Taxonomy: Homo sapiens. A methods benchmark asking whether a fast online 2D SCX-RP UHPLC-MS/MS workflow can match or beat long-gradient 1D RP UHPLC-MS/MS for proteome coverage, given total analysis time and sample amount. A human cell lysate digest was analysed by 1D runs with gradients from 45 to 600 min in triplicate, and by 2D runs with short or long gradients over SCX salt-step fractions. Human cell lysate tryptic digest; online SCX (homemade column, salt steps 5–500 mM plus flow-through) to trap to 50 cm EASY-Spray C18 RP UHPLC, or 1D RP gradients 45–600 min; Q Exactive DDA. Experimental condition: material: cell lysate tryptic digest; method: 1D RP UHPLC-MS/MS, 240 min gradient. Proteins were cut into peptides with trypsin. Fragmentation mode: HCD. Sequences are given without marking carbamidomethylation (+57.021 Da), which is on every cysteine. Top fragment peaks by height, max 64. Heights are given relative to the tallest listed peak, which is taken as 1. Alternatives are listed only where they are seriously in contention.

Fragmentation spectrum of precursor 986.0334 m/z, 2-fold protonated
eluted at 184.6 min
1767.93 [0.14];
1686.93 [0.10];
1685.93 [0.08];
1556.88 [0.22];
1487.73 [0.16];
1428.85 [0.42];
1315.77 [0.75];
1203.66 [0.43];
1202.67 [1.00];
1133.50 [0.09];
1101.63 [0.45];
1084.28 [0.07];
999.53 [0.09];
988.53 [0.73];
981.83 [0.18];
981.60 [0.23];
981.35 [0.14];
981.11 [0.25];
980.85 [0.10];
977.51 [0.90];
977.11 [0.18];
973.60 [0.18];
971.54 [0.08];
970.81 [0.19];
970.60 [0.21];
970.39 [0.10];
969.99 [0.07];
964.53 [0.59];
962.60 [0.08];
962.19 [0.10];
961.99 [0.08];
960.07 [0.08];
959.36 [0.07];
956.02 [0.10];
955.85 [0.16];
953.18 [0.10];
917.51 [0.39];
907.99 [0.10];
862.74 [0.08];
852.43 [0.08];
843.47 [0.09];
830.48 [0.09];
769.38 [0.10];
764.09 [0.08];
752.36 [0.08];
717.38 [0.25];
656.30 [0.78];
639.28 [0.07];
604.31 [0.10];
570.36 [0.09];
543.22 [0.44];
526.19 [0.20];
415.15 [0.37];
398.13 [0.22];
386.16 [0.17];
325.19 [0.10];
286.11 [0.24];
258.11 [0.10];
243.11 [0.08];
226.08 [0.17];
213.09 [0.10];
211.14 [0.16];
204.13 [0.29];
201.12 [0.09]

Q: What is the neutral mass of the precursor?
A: The expression (m/z − 1.00728) × 2 evaluates to 1970.052 Da.

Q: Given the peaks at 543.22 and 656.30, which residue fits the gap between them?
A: The gap amounts to 113.08; the matching residue is leucine or isoleucine (L/I) at residue mass 113.08.

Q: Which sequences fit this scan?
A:
* [Carbamyl]-NQEQLLTLASILREDGK (0.99)

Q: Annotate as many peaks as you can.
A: internal-SI (201.12); y(2) (204.13); internal-QE (258.11); b(2) (286.11); internal-QEQ (386.16); b(3)-NH3 (398.13); b(3) (415.15); b(4)-NH3 (526.19); b(4) (543.22); y(5) (604.31); b(5)-NH3 (639.28); b(5) (656.30); y(6) (717.38); b(6)-NH3 (752.36); b(6) (769.38); y(7) (830.48); y(15) 2+ (843.47); b(7)-H2O (852.43); y(8) (917.51); precursor-NH3 2+ (977.51); y(9) (988.53); y(10) (1101.63); y(11) (1202.67); y(12) (1315.77); y(13) (1428.85); y(14) (1556.88); y(15) (1685.93); y(15) M+1 (1686.93); b(15) (1767.93)

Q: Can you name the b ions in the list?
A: b2, b3, b4, b5, b6 and b15.

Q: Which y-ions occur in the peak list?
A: y2, y5, y6, y7, y8, y9, y10, y11, y12, y13, y14 and y15.

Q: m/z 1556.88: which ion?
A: You are looking at y(14) at m/z 1556.88, which corresponds to the last 14 residues (QLLTLASILREDGK), charge 1+.

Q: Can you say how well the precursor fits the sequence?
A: The calculated value is m/z 986.0289, and the resulting error is +4.6 ppm.